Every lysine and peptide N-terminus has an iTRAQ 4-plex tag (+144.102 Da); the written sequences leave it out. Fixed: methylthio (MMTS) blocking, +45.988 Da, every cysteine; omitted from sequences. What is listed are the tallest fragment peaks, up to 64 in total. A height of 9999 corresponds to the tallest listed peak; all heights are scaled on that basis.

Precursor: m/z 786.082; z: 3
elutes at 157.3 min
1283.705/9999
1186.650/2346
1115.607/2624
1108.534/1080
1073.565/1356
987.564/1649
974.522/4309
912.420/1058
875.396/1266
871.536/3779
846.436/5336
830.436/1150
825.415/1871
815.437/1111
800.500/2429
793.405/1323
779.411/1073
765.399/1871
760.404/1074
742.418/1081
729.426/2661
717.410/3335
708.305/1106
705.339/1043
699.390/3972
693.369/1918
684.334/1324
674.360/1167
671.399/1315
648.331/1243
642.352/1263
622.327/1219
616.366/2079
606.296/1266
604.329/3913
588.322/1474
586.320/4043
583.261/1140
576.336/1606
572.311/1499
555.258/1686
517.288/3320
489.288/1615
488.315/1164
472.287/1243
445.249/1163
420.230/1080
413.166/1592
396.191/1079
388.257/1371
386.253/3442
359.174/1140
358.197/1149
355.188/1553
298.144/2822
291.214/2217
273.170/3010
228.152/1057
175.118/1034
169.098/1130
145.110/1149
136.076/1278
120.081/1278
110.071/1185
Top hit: QIMSLEQVPAEDAALQILSR
ID confidence: high, 99%
Mods: only the fixed ones; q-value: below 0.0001; Organism: Acidithiobacillus ferrooxidans; Measured neutral mass: 2355.224 Da; Order not shown by the fragments: E11-D12, A14-L15, I17-S19
Ion assignments: y1 (175.118) | y4 (488.315) | y5 (616.366) | y7 (800.500) | y8 (871.536) | y10 (1115.607) | y11 (1186.650) | y12 (1283.705) | y12++ (642.352) | b1 (273.170) | b2 (386.253) | b3 (517.288) | b4 (604.329) | b5 (717.410) | b6 (846.436) | b7 (974.522) | b8 (1073.565) | b4-H2O (586.320) | b5-H2O (699.390) | int(PA) (169.098) | int(PAED) (413.166) | int(IMSL) (445.249) | tag ion (145.110)

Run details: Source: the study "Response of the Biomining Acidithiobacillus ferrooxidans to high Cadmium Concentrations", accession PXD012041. The sample is from Acidithiobacillus ferrooxidans ATCC 53993. Peptides were produced with trypsin as the protease. What were the spectra measured on? TripleTOF 5600.